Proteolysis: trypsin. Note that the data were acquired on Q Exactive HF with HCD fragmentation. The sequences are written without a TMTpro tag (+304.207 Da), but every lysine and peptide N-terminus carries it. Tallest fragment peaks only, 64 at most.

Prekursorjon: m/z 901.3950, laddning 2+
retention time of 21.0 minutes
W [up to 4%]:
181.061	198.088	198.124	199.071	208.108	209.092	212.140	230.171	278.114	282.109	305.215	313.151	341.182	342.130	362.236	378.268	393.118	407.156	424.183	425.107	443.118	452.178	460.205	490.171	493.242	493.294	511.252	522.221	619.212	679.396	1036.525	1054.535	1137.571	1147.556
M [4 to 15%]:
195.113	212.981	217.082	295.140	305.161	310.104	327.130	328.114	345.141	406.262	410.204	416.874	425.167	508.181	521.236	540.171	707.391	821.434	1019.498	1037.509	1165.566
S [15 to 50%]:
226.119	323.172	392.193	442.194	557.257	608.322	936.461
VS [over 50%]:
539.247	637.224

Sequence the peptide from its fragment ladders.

From precursor m/z 901.3950 and charge 2+, the neutral mass comes to 1800.775 Da.

y-ion ladder, read starting at the C-terminus, from H2O plus a proton (19.018):
y? 443.118: +424.100 = a gap that this step does not resolve
y? 540.171: +97.053 = P
y? 637.224: +97.053 = P
The whole peptide (MH+) lies 1164.56 above the last y ion, matching a gap that this step does not resolve

Beginning at a proton (1.007), read the b ions from the N-terminus:
b1 406.262: +405.255 = T with the terminal +304.21
b2 493.294: +87.032 = S
b3 608.322: +115.028 = D
b4 707.391: +99.069 = V
b5 821.434: +114.043 = N
b6 936.461: +115.027 = D
b7 1037.509: +101.048 = T
b8 1165.566: +128.057 = Q

So far the sequence reads TSDVNDTQPP(424.100 Da), with masses in place of the unread parts.

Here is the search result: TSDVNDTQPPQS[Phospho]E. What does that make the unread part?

424.100: QS[Phospho]E, 424.100 by calculation
Whole peptide: calculated 1800.774 Da, measured 1800.775.

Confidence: 99%
Fragment annotation: 195.113: internal-PP; 198.124: internal-QP-CO; 217.082: y2-H3PO4; 226.119: internal-QP; 305.215: whole tag; 323.172: internal-QPP; 345.141: y3-H3PO4; 378.268: a1; 393.118: internal-PQS[Phospho]; 406.262: b1; 425.107: y3-H2O; 442.194: y4-H3PO4; 443.118: y3; 490.171: internal-PPQS[Phospho]; 493.294: b2; 539.247: y5-H3PO4; 540.171: y4; 608.322: b3; 619.212: y5-H2O; 637.224: y5; 679.396: a4; 707.391: b4; 821.434: b5; 936.461: b6; 1019.498: b7-H2O; 1037.509: b7; 1137.571: a8; 1147.556: b8-H2O; 1165.566: b8